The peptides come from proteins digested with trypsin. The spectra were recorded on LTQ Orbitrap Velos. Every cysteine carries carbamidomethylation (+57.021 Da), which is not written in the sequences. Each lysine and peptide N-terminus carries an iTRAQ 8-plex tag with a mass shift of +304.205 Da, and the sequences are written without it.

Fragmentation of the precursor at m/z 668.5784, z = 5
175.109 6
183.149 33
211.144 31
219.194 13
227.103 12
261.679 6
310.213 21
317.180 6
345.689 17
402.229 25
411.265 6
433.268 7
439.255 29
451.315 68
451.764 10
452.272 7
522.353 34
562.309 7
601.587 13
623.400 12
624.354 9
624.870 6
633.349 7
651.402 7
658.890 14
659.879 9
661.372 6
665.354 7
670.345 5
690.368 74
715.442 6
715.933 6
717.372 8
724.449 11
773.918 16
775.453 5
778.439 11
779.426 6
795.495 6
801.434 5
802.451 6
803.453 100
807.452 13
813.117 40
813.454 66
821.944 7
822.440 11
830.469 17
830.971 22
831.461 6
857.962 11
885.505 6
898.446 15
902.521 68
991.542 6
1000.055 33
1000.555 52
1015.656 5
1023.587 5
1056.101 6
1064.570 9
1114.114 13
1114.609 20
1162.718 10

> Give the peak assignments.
{"451.32": "y1", "522.35": "y2", "261.68": "y2^2+", "623.40": "y3", "724.45": "y4", "795.50": "y5", "1023.59": "y7", "717.37": "y11^2+", "773.92": "y12^2+", "830.47": "y13^2+", "1000.06": "y16^2+", "1064.57": "y17^2+", "1114.11": "y18^2+", "813.12": "y20^3+", "433.27": "b1", "562.31": "b2", "633.35": "b3", "690.37": "b4", "803.45": "b5", "902.52": "b6", "821.94": "y13-17^2+", "991.54": "y16-17^2+", "885.51": "b6-17", "775.45": "a5", "183.15": "int. PI-28", "211.14": "int. PI", "227.10": "int. EP", "310.21": "int. LVP", "439.26": "int. PIVE", "813.45": "y20^3+ 13C", "822.44": "y13-17^2+ 13C", "830.97": "y13^2+ 13C", "1000.56": "y16^2+ 13C", "1114.61": "y18^2+ 13C"}

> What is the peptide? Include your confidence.
* QEAGLVPIVEPEILIDGTHDLATTAK, confident

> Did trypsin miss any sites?
No, none.

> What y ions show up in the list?
y1, y2, y3, y4, y5, y7, y11, y12, y13, y16, y17, y18 and y20.

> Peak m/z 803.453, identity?
Ion: b5. m/z: 803.453. Corresponds to the first 5 residues (QEAGL), charge 1+.

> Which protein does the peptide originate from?
Fructose-bisphosphate aldolase (FbaC5, B7GE67), residues 218 to 243.